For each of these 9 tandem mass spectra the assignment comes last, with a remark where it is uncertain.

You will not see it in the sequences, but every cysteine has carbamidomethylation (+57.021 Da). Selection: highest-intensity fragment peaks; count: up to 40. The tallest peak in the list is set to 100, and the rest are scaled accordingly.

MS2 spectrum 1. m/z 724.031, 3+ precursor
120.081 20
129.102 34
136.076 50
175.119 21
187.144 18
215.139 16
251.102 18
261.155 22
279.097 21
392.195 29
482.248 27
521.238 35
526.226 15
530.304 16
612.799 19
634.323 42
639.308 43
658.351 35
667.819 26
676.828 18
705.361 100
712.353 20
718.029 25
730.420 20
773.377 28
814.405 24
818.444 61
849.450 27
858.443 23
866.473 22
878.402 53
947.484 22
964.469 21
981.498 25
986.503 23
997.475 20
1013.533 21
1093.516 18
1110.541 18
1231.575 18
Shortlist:
1) QEERLPIDENQLALEMNK 0.99
Peak labels:
- 129.102: y1-18
- 261.155: y2
- 392.195: y3
- 482.248: b8-18(2+)
- 521.238: y4
- 526.226: b4-17
- 612.799: b10(2+)
- 634.323: y5
- 639.308: b5-17
- 667.819: b11-18(2+)
- 676.828: b11(2+)
- 705.361: y6
- 718.029: prec-18(3+)
- 818.444: y7
- 849.450: b7-17
- 866.473: b7
- 964.469: b8-17
- 981.498: b8
- 1093.516: b9-17
- 1110.541: b9

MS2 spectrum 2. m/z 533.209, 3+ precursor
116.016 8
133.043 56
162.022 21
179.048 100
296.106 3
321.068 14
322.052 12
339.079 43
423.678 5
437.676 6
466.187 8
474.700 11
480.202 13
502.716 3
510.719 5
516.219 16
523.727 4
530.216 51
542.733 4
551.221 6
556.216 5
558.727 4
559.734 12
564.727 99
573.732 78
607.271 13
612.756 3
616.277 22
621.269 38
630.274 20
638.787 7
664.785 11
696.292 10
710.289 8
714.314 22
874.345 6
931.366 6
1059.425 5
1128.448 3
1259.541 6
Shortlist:
1) CYRPHCGQSLCC 0.99
Peak labels:
- 133.043: a1
- 179.048: y1
- 296.106: a2
- 321.068: y2-18
- 339.079: y2
- 437.676: b6(2+)
- 466.187: b7(2+)
- 480.202: b3
- 530.216: b8(2+)
- 564.727: b9-18(2+)
- 573.732: b9(2+)
- 621.269: b10-18(2+)
- 630.274: b10(2+)
- 710.289: b11(2+)
- 714.314: b5
- 874.345: b6
- 931.366: b7
- 1059.425: b8
- 1128.448: b9-18
- 1259.541: b10

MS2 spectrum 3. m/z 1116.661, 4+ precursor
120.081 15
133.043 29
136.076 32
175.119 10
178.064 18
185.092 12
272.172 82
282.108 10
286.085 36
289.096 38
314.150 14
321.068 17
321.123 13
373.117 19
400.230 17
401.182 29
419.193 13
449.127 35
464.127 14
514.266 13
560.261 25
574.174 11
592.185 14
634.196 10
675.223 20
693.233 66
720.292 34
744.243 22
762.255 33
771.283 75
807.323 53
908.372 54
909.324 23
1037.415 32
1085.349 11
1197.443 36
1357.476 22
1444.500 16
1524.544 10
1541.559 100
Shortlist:
1) [Acetyl]-TCCQTSFCGYPSFSISGTCGSSCCQPSCCETSCCQPR 0.90
Peak labels:
- 120.081: F immonium
- 133.043: C(cam) immonium
- 136.076: Y immonium
- 175.119: y1
- 185.092: internal-PS
- 272.172: y2
- 286.085: b2-18
- 289.096: internal-CQ
- 321.068: internal-CC
- 400.230: y3
- 419.193: internal-PSFS
- 449.127: internal-CCQ
- 464.127: b3
- 560.261: y4
- 574.174: b4-18
- 592.185: b4
- 634.196: internal-PSCCE
- 675.223: b5-18
- 693.233: b5
- 720.292: y5
- 762.255: b6-18
- 771.283: y12(2+)
- 807.323: y6
- 908.372: y7
- 909.324: b7-18
- 1037.415: y8
- 1197.443: y9
- 1357.476: y10
- 1444.500: y11
- 1524.544: y12-17
- 1541.559: y12

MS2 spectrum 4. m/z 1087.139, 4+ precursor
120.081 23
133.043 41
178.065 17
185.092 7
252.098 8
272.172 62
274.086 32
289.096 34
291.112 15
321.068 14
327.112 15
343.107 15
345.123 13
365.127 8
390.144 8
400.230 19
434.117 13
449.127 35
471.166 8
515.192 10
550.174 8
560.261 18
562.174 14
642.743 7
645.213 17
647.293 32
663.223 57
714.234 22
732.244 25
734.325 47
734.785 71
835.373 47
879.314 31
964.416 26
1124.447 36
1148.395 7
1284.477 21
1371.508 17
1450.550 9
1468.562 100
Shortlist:
1) [Acetyl]-ACCQTSFCGFPSCSTSGTCGSSCCQPSCCETSSCQPR 0.90
Peak labels:
- 120.081: F immonium
- 133.043: C(cam) immonium
- 185.092: internal-PS
- 272.172: y2
- 274.086: b2
- 289.096: internal-CQ
- 321.068: internal-CC
- 327.112: internal-PSC-18
- 345.123: internal-PSC
- 365.127: internal-FCG
- 390.144: internal-CQT
- 400.230: y3
- 434.117: b3
- 449.127: internal-CCQ
- 550.174: internal-CCQT
- 560.261: y4
- 562.174: b4
- 642.743: y10(2+)
- 645.213: b5-18
- 647.293: y5
- 663.223: b5
- 732.244: b6-18
- 734.325: y6
- 734.785: y12(2+)
- 835.373: y7
- 879.314: b7-18
- 964.416: y8
- 1124.447: y9
- 1284.477: y10
- 1371.508: y11
- 1450.550: y12-18
- 1468.562: y12

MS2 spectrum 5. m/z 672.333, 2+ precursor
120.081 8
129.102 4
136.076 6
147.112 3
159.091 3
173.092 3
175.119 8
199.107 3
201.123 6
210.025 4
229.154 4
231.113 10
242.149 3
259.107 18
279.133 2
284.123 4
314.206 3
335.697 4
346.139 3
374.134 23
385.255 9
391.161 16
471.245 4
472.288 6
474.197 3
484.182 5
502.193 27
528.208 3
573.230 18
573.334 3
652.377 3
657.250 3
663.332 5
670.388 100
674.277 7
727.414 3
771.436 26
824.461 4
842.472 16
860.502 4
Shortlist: unidentified

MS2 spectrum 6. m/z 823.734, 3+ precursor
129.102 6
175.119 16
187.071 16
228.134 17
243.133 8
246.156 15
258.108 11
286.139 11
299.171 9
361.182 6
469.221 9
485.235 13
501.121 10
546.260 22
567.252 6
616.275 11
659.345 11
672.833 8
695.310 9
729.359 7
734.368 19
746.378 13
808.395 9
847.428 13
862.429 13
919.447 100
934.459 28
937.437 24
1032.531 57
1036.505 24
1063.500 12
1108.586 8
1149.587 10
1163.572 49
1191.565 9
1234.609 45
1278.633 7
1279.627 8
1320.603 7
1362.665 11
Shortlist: unidentified

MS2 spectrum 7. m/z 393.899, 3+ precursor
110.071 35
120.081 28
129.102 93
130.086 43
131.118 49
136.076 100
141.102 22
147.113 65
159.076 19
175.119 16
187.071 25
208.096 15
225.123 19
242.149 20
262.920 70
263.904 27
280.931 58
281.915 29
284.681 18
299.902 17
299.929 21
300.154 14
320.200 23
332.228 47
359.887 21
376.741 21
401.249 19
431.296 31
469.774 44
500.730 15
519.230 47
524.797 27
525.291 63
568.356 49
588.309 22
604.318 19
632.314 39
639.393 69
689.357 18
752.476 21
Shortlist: unassigned

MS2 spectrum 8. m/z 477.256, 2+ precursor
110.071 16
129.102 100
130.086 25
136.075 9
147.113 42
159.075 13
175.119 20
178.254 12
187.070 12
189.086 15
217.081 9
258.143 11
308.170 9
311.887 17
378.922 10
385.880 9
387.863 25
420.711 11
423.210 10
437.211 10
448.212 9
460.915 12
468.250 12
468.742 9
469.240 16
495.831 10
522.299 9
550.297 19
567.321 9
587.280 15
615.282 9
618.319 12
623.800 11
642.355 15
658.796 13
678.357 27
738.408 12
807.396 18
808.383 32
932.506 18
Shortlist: unidentified

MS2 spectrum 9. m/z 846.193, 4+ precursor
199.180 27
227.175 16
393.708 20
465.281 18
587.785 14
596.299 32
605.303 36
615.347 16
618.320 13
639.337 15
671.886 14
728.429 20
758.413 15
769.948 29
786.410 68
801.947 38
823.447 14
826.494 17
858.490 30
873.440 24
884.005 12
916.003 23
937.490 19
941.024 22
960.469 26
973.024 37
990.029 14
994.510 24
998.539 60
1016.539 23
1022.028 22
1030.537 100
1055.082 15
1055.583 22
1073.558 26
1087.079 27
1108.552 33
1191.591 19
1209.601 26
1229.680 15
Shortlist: no confident match

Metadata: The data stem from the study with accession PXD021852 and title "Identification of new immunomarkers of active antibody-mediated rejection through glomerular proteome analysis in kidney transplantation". Derived from Homo sapiens. Glomeruli were laser-microdissected from formalin-fixed kidney allograft biopsies to characterise the glomerular proteome of active and chronic active antibody-mediated rejection compared with stable graft controls. Each biopsy was analysed in duplicate by label-free proteomics. The protease used was trypsin. Data were collected on Orbitrap Fusion Lumos.